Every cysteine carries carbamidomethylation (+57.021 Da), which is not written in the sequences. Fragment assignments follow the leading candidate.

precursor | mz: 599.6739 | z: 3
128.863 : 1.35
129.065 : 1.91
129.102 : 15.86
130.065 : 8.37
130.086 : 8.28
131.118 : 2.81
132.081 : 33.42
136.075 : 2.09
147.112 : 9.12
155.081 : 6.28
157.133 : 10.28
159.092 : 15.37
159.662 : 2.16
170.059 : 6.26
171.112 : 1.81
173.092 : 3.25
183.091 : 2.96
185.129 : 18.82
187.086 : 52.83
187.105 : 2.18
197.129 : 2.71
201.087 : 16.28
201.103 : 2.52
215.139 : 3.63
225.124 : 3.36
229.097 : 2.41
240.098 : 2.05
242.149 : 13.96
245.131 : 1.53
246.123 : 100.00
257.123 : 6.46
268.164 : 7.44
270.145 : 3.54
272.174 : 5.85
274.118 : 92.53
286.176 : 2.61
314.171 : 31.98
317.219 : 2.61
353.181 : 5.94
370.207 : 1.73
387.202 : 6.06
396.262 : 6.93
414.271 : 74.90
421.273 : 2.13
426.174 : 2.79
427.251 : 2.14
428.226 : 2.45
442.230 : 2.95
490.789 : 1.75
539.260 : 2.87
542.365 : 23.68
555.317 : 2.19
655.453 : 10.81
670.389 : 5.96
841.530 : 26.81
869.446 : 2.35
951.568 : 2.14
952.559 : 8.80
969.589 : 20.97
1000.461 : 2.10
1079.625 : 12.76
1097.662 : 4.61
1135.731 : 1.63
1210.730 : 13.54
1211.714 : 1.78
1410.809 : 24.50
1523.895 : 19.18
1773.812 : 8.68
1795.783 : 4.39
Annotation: 147.112 = y1 +K; 317.219 = y3 +GL; 414.271 = y4 +P; 542.365 = y5 +K; 655.453 = y6 +L; 841.530 = y7 +W; 421.273 = y7^2; 969.589 = y8 +Q; 1210.730 = y10 +LQ; 670.389 = y11^2 +E; 1410.809 = y12 +A; 1523.895 = y13 +L; 274.118 = b2 +SW; 387.202 = b3 +L; 129.102 = y1-18; 130.086 = y1-17; 396.262 = y4-18; 952.559 = y8-17; 246.123 = a2; 155.081 = int(PG); 157.133 = int(LA-28); 171.112 = int(GL); 173.092 = int(AE-28); 185.129 = int(LA); 201.087 = int(AE); 242.149 = int(LQ); 257.123 = int(QQ); 268.164 = int(PGL); 314.171 = int(LAE); 370.207 = int(LQQ); 428.226 = int(QWL); 442.230 = int(AELQ); 159.092 = W immonium
Best match: SWLAELQQWLKPGLK
Confidence in the match: confident
PTMs: none
Formula: C86H133N21O21
Calculated monoisotopic mass: 1795.9985 Da
Bonds covered: 11 of 14
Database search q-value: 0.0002
Taxon: Homo sapiens
Observed mass: 1796.000 Da
Stretches of unproven order: S1-W2, L6-Q7, G13-L14

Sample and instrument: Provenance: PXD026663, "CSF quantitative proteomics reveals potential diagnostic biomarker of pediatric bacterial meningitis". Sample species: Homo sapiens. Digestion protease: trypsin. Measured on Q Exactive. The peak lists were processed by MaxQuant, which moves fragments of known charge to their 1+ m/z.